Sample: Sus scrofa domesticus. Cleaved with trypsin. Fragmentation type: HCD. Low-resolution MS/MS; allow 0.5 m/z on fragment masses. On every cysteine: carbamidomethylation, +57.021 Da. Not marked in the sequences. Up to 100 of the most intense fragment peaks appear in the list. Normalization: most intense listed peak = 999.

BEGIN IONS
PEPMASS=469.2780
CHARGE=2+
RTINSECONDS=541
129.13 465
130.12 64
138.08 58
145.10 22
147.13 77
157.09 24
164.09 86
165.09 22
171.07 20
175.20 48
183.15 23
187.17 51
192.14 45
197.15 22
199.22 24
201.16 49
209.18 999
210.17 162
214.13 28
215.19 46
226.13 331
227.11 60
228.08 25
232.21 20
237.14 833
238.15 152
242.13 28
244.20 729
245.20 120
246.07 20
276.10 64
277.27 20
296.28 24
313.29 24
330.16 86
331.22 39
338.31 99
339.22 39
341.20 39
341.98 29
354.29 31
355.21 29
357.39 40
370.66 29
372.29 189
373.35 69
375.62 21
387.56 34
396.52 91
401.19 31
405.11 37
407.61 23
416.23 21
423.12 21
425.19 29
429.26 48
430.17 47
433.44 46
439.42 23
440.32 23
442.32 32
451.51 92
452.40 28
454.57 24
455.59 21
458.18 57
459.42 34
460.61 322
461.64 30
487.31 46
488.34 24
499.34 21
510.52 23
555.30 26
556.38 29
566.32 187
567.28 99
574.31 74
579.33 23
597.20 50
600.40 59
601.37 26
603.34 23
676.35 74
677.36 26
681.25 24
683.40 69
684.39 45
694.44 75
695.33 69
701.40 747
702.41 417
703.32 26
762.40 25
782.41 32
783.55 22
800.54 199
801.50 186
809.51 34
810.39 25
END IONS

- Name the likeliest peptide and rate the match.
  HVTLDKPK
Assignment confidence: confident

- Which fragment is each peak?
  129.13 y1-H2O
147.13 y1
209.18 a2
226.13 y2-H2O or b4 2+
237.14 b2
244.20 y2
338.31 b3
354.29 y3-H2O
372.29 y3
373.35 y3 iso1
396.52 b7 2+
460.61 precursor-H2O 2+
487.31 y4
566.32 b5
600.40 y5
601.37 y5 iso1
683.40 y6-H2O
694.44 b6
701.40 y6
702.41 y6 iso1
800.54 y7